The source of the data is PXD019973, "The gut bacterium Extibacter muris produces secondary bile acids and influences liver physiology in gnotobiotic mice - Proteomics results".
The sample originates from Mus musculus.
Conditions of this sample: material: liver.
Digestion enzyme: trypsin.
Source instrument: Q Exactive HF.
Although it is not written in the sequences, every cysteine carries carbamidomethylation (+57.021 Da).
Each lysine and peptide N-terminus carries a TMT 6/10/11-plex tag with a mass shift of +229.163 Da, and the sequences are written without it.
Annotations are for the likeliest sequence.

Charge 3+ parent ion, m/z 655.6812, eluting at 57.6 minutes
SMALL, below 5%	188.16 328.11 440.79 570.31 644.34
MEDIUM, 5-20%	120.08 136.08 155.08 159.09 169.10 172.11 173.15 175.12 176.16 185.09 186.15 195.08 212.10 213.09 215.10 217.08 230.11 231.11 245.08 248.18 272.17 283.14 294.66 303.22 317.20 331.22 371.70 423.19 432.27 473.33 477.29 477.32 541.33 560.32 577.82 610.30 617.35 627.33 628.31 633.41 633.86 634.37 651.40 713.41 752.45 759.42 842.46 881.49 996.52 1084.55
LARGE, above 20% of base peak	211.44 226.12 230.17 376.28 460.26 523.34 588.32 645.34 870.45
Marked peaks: 120.08 (F immonium), 155.08 (int GP), 212.10 (int TQ-H2O), 215.10 (int VD), 217.08 (int DE-CO), 226.12 (int PQ), 230.11 (int TQ), 230.17 (whole tag), 245.08 (int DE), 283.14 (int QGP), 303.22 (a1), 331.22 (b1), 376.28 (y1), 432.27 (a2), 460.26 (b2), 523.34 (y2), 560.32 (a3), 570.31 (b3-H2O), 588.32 (b3), 617.35 (a4), 627.33 (b4-H2O), 628.31 (b4-NH3), 634.37 (y3-NH3), 645.34 (b4), 651.40 (y3), 752.45 (y4), 842.46 (a6), 870.45 (b6), 881.49 (y5), 996.52 (y6), 1084.55 (b8)
Ranked matches: {"TEQGPQVDETQFK": "99%"}
Modifications: only the fixed ones | Matched intensity: 74% | Source protein: Aldehyde dehydrogenase, mitochondrial (Aldh2, P47738) | Species: Mus musculus | Measured neutral mass: 1964.022 Da